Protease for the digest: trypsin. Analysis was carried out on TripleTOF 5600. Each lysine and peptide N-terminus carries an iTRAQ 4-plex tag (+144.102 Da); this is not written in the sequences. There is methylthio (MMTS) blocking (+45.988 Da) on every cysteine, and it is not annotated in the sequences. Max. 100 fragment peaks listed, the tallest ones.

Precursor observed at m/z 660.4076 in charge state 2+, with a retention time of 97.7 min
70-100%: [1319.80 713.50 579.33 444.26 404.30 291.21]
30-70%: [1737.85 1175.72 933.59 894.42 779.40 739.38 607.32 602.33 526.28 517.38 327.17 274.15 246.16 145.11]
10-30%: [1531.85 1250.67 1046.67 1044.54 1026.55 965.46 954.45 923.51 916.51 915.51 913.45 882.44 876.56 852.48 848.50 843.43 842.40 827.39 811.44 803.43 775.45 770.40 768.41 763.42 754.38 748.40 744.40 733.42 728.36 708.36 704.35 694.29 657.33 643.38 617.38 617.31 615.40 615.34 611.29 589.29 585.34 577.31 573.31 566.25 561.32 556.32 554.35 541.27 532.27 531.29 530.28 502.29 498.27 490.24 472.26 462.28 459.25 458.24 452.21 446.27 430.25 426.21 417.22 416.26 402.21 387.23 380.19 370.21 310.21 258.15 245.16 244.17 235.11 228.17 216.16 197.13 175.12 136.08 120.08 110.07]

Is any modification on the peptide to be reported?
None to report.

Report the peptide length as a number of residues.
9 residues.

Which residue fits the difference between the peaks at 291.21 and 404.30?
The separation is 113.09, consistent with leucine or isoleucine (L/I) at residue mass 113.08.

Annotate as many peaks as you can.
291.21 y1 +K, 404.30 y2 +L, 517.38 y3 +I, 713.50 y5 +PV, 876.56 y6 +Y, 933.59 y7 +G, 1046.67 y8 +I, 274.15 b1 +E, 387.23 b2 +I, 444.26 b3 +G, 607.32 b4 +Y, 803.43 b6 +PV, 916.51 b7 +I, 246.16 a1, 416.26 a3, 579.33 a4, 775.45 a6, 136.08 immonium Y

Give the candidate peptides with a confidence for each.
1. EIGYPVILK | 99%